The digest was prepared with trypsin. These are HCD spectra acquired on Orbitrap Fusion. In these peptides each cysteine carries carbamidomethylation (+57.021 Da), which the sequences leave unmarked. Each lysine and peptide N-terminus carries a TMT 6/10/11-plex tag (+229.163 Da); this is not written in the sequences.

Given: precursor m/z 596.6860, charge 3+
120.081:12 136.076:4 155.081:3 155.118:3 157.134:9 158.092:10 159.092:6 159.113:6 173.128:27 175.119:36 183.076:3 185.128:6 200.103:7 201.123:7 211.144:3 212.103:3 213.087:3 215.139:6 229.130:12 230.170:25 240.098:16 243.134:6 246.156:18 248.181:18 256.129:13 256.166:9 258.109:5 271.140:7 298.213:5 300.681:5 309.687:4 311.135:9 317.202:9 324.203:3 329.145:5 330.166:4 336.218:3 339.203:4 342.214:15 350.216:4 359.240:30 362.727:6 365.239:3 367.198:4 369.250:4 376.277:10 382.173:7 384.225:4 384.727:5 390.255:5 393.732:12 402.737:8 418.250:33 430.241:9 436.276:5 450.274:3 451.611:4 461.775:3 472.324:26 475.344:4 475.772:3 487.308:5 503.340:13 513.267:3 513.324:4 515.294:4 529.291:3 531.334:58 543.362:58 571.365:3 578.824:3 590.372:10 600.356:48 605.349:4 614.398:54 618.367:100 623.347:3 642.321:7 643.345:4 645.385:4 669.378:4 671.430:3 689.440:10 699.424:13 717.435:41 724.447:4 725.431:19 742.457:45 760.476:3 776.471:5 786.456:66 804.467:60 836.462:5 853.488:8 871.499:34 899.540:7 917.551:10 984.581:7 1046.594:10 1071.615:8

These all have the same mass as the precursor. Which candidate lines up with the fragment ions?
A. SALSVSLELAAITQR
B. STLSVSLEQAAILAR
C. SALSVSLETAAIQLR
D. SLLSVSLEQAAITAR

B - STLSVSLEQAAILAR. b and y ions that find a matching peak: 2 for A, 18 for B, 4 for C and 7 for D.

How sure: 99%
Annotated peaks: b4 (618.37), b6-H2O (786.46), b6 (804.47), b3 (531.33), y5 (543.36), y6 (614.40), b4-H2O (600.36), y7 (742.46), b5 (717.44), y1 (175.12), y8 (871.50), b2 (418.25), y3 (359.24), LS-CO internal (173.13), y4 (472.32), whole tag (230.17), y7-NH3 (725.43), y2 (246.16), EQ-H2O internal (240.10), y3-NH3 (342.21), b5-H2O (699.42), a3 (503.34), y2-NH3 (229.13), b8 (1046.59), a4 (590.37), y1-NH3 (158.09), a5 (689.44), b7 (917.55), EQA-H2O internal (311.14), b1 (317.20), AAI internal (256.17), AI-CO internal (157.13), y10 (1071.62), y8-H2O (853.49), b7-H2O (899.54), QAA internal (271.14), LS internal (201.12), y9 (984.58), QA internal (200.10), AI internal (185.13), LE internal (243.13), TL internal (215.14), a2 (390.26), a6 (776.47), EQA internal (329.15), AIL internal (298.21), EQ internal (258.11), AAIL internal (369.25), SLE internal (330.17), b3-H2O (513.32), QAAI internal (384.23)